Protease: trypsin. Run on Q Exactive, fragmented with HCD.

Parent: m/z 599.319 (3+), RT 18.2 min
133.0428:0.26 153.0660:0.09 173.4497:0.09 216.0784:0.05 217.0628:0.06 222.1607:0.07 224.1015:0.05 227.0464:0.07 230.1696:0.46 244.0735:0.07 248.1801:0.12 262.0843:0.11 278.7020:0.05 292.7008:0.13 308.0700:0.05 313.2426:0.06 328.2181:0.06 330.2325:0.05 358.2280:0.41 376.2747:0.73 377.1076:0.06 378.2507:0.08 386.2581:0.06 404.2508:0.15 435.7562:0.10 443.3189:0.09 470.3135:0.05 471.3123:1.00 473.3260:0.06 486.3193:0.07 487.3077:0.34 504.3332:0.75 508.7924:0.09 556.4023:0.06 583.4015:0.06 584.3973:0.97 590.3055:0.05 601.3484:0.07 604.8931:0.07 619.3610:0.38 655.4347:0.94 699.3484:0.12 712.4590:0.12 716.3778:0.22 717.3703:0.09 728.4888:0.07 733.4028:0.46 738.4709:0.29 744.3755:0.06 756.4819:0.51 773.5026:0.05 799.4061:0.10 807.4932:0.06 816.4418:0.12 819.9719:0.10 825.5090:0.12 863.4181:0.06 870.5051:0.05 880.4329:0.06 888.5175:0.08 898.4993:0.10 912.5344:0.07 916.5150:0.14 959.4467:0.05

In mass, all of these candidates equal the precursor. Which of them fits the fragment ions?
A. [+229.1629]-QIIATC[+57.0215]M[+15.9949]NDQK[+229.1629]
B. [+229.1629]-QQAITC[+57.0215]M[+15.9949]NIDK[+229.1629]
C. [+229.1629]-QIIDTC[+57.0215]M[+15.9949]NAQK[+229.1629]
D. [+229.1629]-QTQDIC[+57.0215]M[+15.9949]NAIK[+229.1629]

A
Series b and y, matched ions: 11 for A, 2 for B, 5 for C and 2 for D.

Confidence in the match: very high, 99%
Assigned peaks:
133.0428 → immonium C(cam)
230.1696 → cleaved tag
244.0735 → int. TC[+57.0215]-18
262.0843 → int. TC[+57.0215]
330.2325 → a1
358.2280 → b1
376.2747 → y1
443.3189 → a2
471.3123 → b2
486.3193 → y2-18
487.3077 → y2-17
504.3332 → y2
556.4023 → a3
584.3973 → b3
601.3484 → y3-18
619.3610 → y3
655.4347 → b4
716.3778 → y4-17
728.4888 → a5
733.4028 → y4
738.4709 → b5-18
756.4819 → b5
816.4418 → y5-64
863.4181 → y5-17
880.4329 → y5
888.5175 → a6
898.4993 → b6-18
916.5150 → b6